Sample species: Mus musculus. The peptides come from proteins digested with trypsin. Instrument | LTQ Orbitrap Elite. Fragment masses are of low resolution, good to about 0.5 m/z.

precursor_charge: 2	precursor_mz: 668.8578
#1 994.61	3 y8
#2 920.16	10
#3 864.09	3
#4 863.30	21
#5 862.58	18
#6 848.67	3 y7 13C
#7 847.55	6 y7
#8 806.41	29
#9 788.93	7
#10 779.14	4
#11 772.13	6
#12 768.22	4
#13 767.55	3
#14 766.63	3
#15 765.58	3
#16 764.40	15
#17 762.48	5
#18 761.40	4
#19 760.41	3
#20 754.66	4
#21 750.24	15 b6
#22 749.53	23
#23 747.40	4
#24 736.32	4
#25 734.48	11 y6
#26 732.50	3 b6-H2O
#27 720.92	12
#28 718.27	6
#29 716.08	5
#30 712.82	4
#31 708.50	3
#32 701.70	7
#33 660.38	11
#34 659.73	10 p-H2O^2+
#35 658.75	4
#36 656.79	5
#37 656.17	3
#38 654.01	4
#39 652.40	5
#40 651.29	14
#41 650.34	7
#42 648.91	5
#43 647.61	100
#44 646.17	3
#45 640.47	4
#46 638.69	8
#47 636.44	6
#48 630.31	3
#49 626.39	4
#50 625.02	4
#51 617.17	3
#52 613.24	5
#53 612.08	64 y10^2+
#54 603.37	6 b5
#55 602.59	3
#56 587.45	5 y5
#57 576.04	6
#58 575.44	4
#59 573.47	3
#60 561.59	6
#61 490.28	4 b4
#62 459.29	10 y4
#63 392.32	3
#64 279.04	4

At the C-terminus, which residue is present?
Lysine, written K.

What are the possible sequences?
- [+43.0058]-APMFIFKPQSK	90%

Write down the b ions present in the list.
b4, b5 and b6.